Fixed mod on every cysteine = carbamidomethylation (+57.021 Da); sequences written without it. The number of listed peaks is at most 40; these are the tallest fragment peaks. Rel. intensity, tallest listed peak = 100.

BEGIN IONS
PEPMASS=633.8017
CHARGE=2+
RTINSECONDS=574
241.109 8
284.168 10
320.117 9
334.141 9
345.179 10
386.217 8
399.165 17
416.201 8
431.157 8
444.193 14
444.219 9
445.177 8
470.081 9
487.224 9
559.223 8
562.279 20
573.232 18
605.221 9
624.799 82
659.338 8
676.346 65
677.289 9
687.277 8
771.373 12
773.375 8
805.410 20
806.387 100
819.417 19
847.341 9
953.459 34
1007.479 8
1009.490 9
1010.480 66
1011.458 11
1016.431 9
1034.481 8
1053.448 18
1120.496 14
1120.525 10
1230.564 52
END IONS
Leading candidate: no confident match
Neutral mass: 1265.589 Da

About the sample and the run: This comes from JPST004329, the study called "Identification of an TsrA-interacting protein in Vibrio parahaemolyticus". Sample conditions: organism: Vibrio parahaemolyticus; strain: RIMD2210633. Cleavage enzyme: trypsin.